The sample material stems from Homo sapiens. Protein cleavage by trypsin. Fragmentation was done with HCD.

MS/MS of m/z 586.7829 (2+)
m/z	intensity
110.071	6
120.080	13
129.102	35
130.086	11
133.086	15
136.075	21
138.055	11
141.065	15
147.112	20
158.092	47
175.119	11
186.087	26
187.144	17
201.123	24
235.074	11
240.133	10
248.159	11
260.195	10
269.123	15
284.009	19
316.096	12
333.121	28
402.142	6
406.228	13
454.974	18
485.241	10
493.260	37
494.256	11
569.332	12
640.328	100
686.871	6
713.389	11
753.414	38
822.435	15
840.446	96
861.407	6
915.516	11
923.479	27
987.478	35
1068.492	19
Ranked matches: {"NAM(+15.99)SIFSSATK": 0.99}
Precursor mass error: -2.6 ppm
Share of listed intensity explained: 74%
From protein: Mediator of RNA polymerase II transcription subunit 13-like (MED13L, Q71F56)
Position in protein: 770-780
Protein's organism: Homo sapiens
Precursor neutral mass: 1171.551 Da
Order not fixed by the main ion series: N1-A2, S8-A9
Interpreted peaks: 120.080 -> Imm-F, 129.102 -> y1-H2O, 130.086 -> y1-NH3, 147.112 -> y1, 158.092 -> a2, 186.087 -> b2, 201.123 -> int(SI), 235.074 -> int(M(+15.99)S), 248.159 -> y2, 269.123 -> b3-CH4SO, 316.096 -> b3-NH3, 333.121 -> b3, 402.142 -> b4-H2O, 406.228 -> y4, 485.241 -> y9-H2O(2+), 493.260 -> y5, 640.328 -> y6, 753.414 -> y7, 822.435 -> y8-H2O, 840.446 -> y8, 861.407 -> b9-CH4SO, 923.479 -> y9-CH4SO, 987.478 -> y9